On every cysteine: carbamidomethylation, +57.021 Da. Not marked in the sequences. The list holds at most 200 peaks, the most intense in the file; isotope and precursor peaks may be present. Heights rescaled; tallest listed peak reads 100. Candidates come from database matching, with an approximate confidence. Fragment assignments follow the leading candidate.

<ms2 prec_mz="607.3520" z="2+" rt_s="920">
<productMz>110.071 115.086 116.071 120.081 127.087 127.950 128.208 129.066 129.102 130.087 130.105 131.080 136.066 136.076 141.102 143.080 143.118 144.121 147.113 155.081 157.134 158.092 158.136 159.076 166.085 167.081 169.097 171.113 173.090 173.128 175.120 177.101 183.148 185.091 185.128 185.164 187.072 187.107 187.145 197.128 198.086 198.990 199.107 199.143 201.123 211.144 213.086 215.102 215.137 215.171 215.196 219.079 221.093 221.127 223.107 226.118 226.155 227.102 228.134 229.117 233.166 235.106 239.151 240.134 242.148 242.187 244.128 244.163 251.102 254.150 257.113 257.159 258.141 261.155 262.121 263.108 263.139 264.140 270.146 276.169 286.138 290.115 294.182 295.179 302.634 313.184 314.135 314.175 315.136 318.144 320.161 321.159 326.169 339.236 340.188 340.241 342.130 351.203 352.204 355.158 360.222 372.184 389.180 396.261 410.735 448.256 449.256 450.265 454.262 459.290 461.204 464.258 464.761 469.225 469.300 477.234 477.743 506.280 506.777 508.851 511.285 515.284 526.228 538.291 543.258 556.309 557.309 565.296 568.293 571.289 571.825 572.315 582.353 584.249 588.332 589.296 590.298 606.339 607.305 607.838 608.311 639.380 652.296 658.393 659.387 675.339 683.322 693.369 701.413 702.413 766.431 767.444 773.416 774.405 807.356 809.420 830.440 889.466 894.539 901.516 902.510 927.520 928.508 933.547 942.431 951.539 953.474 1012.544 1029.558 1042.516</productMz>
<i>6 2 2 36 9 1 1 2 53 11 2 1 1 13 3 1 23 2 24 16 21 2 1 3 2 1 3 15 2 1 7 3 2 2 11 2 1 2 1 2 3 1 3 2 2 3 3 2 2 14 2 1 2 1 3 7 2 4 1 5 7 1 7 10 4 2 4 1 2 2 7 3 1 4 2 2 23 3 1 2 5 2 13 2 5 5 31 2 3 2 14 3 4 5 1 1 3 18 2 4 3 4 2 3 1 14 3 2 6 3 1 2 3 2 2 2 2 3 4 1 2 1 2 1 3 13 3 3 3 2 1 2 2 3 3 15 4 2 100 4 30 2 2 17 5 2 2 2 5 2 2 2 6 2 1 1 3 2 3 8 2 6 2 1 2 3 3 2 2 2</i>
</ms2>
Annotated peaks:
120.081  imm F
157.134  a2+
158.136  a2+ 13C
166.085  y1+
185.128  b2+
263.139  y2+
264.140  y2+ 13C
270.146  b5-NH3++
295.179  b3-H2O+
313.184  b3+
320.161  y3+
326.169  internal DPI
339.236  internal PIK
340.241  internal PIK 13C
396.261  internal PIKG
448.256  y4+
449.256  y4+ 13C
506.280  y9-H2O++
506.777  y9-NH3++
515.284  y9++
538.291  b5-H2O+
556.309  b5+
557.309  b5+ 13C
571.825  y10++
658.393  y6+
773.416  y7+
894.539  b8+
901.516  y8+
933.547  b9-H2O+
1012.544  y9-NH3+
1029.558  y9+
Rank 1: ALQKDPIKGPF [firm]
Chemical formula: C57H92N14O15
Monoisotopic mass: 1212.6867 Da
Share of listed intensity explained: 23%
Protein's organism: Brachypodium distachyon
Precursor neutral mass: 1212.689 Da
Stretches of unproven order: P6-I7

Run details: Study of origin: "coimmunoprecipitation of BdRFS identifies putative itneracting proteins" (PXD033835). Sample origin: Brachypodium distachyon. The sample: material: leaf; health: healthy; extract: co-immunoprecipitation eluate, in-gel trypsin digest. Cleaved with trypsin. Acquired on Q Exactive HF with HCD.